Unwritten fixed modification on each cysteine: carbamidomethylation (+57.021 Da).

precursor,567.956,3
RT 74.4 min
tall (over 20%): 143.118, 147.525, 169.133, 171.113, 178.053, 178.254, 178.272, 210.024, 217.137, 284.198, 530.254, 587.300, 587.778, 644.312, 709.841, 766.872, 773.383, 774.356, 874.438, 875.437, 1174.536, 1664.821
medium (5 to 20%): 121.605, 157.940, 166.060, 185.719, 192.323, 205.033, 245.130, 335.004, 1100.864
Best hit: GLLMLDGQTWFQHR
Probability correct: 0.99
Modified residues: none; Calculated mass: 1700.8457 Da; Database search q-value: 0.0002; Source protein: Cytochrome P450 4A12A (Cyp4a12a, Q91WL5); Location: 128-141; Precursor neutral mass: 1700.846 Da; Stretches of unproven order: G1-L2, G7-Q8, F11-R14
Fragment annotation: 587.300: y4, 773.383: y5 +W, 874.438: y6 +T, 530.254: y8(2+) +GQ, 1174.536: y9 +D, 587.778: y9(2+), 644.312: y10(2+) +L, 709.841: y11(2+) +M, 171.113: b2 +GL, 284.198: b3 +L, 143.118: a2, 217.137: int. LM-CO, 245.130: int. LM

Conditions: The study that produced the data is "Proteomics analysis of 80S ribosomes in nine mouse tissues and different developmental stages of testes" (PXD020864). The sample was prepared from Mus musculus. Sample details: material: liver; time: adult; extract: 80S ribosome (monosome) proteins. The proteins had been digested by trypsin. MS instrument: Orbitrap Fusion Lumos | fragmentation: HCD.